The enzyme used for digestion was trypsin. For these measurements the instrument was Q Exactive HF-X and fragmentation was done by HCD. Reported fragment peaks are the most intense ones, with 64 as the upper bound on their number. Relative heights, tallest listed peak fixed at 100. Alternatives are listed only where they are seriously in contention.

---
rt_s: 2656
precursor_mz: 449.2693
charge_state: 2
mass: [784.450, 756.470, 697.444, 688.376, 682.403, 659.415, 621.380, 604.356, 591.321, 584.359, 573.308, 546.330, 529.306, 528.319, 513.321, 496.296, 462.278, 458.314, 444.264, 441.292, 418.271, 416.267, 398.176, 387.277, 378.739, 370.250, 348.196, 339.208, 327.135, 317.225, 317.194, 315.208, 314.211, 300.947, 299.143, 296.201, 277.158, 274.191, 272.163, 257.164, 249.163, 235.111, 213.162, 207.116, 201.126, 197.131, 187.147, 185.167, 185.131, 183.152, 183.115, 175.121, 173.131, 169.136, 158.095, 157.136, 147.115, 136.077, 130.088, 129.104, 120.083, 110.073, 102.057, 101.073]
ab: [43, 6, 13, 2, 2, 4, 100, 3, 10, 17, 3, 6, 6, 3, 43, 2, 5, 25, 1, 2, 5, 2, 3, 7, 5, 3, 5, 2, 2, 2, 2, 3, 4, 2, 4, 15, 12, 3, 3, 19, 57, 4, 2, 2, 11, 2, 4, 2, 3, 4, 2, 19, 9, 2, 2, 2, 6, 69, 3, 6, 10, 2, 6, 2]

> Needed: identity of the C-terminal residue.
The residue is arginine (R).

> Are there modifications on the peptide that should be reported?
No modification to report.

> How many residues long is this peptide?
7 residues long.

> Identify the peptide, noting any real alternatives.
* IYYALVR - 99%

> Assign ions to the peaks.
621.38 is y5, 136.08 is Y immonium, 249.16 is a2, 784.45 is y6, 458.31 is y4, 257.16 is y2-NH3, 175.12 is y1, 277.16 is b2, 387.28 is y3, 348.20 is int YAL, 235.11 is int YA, 370.25 is y3-NH3, 274.19 is y2, 604.36 is y5-NH3, 185.13 is int AL, 398.18 is int YYA, 157.14 is int AL-CO, 207.12 is int YA-CO, 213.16 is int LV, 158.10 is y1-NH3, 441.29 is y4-NH3, 185.17 is int LV-CO
Probable co-eluting peptide: KSVFEPLQTGIK (3+), giving 147.12 is y1, 315.21 is b3, 317.23 is y3, 418.27 is y4, 462.28 is b4, 546.33 is y5, 591.32 is b5, 659.42 is y6, 688.38 is b6, 756.47 is y7